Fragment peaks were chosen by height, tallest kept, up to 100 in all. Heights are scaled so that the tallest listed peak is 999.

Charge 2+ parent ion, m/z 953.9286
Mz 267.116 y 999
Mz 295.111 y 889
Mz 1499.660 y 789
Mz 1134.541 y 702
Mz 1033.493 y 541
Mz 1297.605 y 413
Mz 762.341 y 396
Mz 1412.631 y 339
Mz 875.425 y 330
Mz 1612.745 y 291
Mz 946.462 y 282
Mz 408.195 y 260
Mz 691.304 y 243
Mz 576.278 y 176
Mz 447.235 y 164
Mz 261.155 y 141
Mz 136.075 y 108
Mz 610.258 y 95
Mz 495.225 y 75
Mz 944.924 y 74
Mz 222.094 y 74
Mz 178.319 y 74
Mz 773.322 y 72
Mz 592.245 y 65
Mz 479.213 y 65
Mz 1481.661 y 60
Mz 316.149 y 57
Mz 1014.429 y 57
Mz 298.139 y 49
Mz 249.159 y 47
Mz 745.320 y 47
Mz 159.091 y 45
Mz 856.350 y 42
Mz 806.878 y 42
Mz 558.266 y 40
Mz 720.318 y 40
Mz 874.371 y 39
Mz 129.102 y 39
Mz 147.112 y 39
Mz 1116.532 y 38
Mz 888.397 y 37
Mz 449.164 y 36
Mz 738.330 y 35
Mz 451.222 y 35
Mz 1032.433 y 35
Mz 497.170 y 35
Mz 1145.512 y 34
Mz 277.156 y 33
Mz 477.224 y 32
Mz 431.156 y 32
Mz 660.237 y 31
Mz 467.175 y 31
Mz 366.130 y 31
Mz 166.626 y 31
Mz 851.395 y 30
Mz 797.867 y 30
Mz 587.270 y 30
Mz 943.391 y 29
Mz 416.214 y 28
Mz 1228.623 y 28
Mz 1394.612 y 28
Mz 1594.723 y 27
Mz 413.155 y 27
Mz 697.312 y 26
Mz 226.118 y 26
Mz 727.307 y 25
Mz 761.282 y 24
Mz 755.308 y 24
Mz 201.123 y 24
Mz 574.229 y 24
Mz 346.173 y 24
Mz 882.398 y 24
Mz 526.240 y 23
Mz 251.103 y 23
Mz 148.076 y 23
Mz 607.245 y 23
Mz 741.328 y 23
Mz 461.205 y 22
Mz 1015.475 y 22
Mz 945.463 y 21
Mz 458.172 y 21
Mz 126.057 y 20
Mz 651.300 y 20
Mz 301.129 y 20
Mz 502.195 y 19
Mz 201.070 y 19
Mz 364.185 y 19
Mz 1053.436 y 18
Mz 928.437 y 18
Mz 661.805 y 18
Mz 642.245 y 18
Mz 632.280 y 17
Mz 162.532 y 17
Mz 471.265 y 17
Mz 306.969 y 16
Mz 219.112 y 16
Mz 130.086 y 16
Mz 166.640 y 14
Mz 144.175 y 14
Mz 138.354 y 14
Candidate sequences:
* MYLSDYTSAIADEWNK: 0.50
* MYLSDYTSALADEWNK: 0.50
Mass alone cannot separate the I and L versions.
Observed mass: 1905.843 Da
Fragment annotation (best match): 129.102: y1-18, 130.086: y1-17, 136.075: imm(Y), 147.112: y1, 159.091: imm(W), 201.123: LS internal, 249.159: YL-28 internal, 261.155: y2, 267.116: a2, 277.156: YL internal, 295.111: b2, 298.139: LSD-18 internal, 301.129: WN internal, 316.149: LSD internal, 346.173: YLS-18 internal, 364.185: YLS internal, 366.130: SDY internal, 408.195: b3, 431.156: DEW internal, 447.235: y3, 467.175: SDYT internal, 479.213: YLSD internal, 495.225: b4, 502.195: ADEW internal, 558.266: y4-18, 576.278: y4, 592.245: b5-18, 610.258: b5, 691.304: y5, 741.328: y13-18(2+), 745.320: y6-17, 755.308: b6-18, 762.341: y6, 773.322: b6, 797.867: y14-18(2+), 806.878: y14(2+), 856.350: b7-18, 874.371: b7, 875.425: y7, 943.391: b8-18, 944.924: prec-18(2+), 946.462: y8, 1014.429: b9-18, 1015.475: y9-18, 1032.433: b9, 1033.493: y9, 1116.532: y10-18, 1134.541: y10, 1145.512: b10, 1297.605: y11, 1394.612: y12-18, 1412.631: y12, 1481.661: y13-18, 1499.660: y13, 1594.723: y14-18, 1612.745: y14

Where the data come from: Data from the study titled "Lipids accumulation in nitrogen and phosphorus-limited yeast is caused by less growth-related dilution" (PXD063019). Species listed for the study: Yarrowia lipolytica and Rhodotorula toruloides. Sample conditions: strain: IFO0880; material: cells; method: label-free data-dependent acquisition, Orbitrap Fusion Lumos. Digestion of the proteins employed trypsin. Fragmented using HCD.